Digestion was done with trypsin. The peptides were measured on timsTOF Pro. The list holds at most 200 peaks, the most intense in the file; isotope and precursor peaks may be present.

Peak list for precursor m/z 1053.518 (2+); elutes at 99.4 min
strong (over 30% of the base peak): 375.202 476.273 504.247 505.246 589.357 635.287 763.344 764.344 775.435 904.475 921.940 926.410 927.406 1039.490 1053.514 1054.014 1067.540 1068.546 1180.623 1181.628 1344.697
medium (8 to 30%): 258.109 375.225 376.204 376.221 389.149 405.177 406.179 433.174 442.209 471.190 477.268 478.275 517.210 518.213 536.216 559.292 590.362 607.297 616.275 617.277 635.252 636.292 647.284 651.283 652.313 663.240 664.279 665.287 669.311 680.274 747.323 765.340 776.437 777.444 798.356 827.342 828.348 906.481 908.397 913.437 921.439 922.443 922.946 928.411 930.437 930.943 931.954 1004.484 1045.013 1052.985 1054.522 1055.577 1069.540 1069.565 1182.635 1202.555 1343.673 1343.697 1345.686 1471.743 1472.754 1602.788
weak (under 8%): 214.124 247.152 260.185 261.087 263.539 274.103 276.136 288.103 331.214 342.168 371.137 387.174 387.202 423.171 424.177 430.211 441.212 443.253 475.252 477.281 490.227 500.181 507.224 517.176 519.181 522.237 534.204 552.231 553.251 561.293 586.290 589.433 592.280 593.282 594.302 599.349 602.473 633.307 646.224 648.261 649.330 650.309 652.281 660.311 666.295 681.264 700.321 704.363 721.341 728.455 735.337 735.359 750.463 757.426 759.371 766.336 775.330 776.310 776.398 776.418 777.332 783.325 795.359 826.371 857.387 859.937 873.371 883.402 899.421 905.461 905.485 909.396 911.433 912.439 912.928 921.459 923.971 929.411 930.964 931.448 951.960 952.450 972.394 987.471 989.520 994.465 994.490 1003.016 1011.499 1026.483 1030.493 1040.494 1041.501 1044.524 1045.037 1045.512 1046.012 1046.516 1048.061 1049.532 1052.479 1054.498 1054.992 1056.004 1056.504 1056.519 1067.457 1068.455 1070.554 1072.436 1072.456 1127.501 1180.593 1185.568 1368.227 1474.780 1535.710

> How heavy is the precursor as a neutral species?
First m/z − 1.00728, then × 2: 2105.021 Da.

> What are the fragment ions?
258.109 → int QE
276.136 → int FQ
371.137 → int QEM-H2O
375.202 → b3+
375.225 → y3+
376.204 → b3+ 13C
389.149 → int QEM
405.177 → int FQE
406.179 → int FQE 13C
423.171 → int MQY
443.253 → int ITDL
476.273 → y4+
504.247 → b4+
505.246 → b4+ 13C
517.210 → int QEMQ
536.216 → int FQEM
589.357 → y5+
590.362 → y5+ 13C
592.280 → int IYEW
617.277 → b5-H2O+
635.287 → b5+
636.292 → b5+ 13C
757.426 → y6-H2O+
763.344 → b6+
764.344 → b6+ 13C
765.340 → b6+ 13C2
775.435 → y6+
904.475 → y7+
905.485 → y7+ 13C
908.397 → b7-H2O+
909.396 → b7-H2O+ 13C
921.439 → y14-H2O++
921.940 → y14-H2O++ 13C
922.443 → y14-H2O++ 13C2
922.946 → y14-H2O++ 13C3
926.410 → b7+
927.406 → b7+ 13C
928.411 → b7+ 13C2
929.411 → b7+ 13C3
930.437 → y14++
930.943 → y14++ 13C
931.448 → y14++ 13C2
931.954 → y14++ 13C3
1011.499 → a8+
1039.490 → b8+
1040.494 → b8+ 13C
1041.501 → b8+ 13C2
1044.524 → precursor-H2O++
1045.013 → precursor-NH3++
1045.512 → precursor-NH3++ 13C
1046.012 → precursor-NH3++ 13C2
1046.516 → precursor-NH3++ 13C3
1049.532 → y8-H2O+
1053.514 → precursor++
1054.014 → precursor++ 13C
1054.522 → precursor++ 13C2
1067.540 → y8+
1068.546 → y8+ 13C
1180.623 → y9+
1181.628 → y9+ 13C
1182.635 → y9+ 13C2
1202.555 → b9+
1343.697 → y10+
1471.743 → y11+
1472.754 → y11+ 13C
1602.788 → y12+

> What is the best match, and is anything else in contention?
VFQEMQYIYEWITDLK
Confidence: firm

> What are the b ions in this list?
b3, b4, b5, b6, b7, b8 and b9.

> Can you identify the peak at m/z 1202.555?
m/z 1202.555 is assigned as b9+, that is, the first 9 residues (VFQEMQYIY), charge 1+.

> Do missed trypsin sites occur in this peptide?
Count: 0.

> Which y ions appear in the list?
y3, y4, y5, y6, y7, y8, y9, y10, y11, y12 and y14.